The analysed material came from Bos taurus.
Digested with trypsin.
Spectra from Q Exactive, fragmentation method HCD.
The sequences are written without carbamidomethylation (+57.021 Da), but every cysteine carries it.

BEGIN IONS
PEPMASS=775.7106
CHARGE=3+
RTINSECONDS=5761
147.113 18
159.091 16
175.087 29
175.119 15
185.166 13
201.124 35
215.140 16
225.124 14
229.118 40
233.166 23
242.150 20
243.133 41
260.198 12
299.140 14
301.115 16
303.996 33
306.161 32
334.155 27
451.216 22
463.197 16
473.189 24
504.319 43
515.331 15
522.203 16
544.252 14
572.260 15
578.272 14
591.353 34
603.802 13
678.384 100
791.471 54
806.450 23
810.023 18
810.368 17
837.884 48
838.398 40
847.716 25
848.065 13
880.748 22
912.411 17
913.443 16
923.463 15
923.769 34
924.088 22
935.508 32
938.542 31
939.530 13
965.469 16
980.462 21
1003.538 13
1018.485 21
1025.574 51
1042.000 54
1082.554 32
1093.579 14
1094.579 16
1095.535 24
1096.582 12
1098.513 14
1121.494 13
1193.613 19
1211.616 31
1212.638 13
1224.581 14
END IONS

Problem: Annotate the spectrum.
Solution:
mz,ion
147.113,y1
260.198,y2
504.319,y4
591.353,y5
678.384,y6
791.471,y7
938.542,y8
1025.574,y9
1211.616,y11
229.118,b2
473.189,b4
572.260,b5
1193.613,y11-H2O
912.411,b9-NH3
201.124,a2
301.115,int. GQD

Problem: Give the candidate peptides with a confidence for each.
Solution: VEDEVNSGVGQDASFLSSPFLK
Certainty: 0.99

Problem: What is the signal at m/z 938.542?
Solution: m/z 938.542 represents y8, namely the last 8 residues (FLSSPFLK), charge 1+.

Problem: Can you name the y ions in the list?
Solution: y1, y2, y4, y5, y6, y7, y8, y9 and y11.

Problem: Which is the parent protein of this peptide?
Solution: Solute carrier family 35 member A4 (SLC35A4, A0A452DK75), residues 28 to 49.